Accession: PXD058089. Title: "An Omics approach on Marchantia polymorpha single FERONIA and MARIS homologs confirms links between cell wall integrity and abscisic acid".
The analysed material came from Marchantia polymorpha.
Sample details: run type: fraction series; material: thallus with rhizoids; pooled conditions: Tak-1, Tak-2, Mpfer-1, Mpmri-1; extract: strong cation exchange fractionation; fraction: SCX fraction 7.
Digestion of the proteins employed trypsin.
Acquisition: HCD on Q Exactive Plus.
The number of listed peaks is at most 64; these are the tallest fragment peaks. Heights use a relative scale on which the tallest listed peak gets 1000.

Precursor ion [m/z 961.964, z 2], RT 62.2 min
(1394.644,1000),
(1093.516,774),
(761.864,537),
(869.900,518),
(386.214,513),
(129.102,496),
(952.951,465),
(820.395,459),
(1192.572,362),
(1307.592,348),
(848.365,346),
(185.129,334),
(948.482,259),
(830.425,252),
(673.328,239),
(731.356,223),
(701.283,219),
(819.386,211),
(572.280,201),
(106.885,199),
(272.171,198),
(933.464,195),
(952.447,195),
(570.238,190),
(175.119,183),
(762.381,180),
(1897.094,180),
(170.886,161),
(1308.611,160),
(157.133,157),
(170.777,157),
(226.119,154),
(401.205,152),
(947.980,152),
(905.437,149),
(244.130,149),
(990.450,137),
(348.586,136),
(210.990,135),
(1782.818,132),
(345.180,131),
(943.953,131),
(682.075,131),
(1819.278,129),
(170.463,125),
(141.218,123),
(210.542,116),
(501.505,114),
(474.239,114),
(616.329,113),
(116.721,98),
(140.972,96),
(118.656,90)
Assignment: IATDKSDVC[+57.0215]IFTADNPR
Match probability: 99%
Modified residues: carbamidomethylation on C9
Elemental formula: C81H131N23O29S
Cleavages seen: 15 of 16
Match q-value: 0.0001
Neutral mass: 1921.913 Da
Order not shown by the fragments: A13-D14
Matched peaks:
y12: 1394.644
y9: 1093.516
y13^2: 761.864
y15^2: 869.900
y3: 386.214
p-18^2: 952.951
y7: 820.395
y10: 1192.572
y11: 1307.592
b2: 185.129
b8: 830.425
y6: 673.328
b7: 731.356
y14^2: 819.386
y5: 572.280
y2: 272.171
y8: 933.464
y1: 175.119
a2: 157.133
b4: 401.205
y16^2: 905.437
DK internal: 244.130
b9: 990.450
b6: 616.329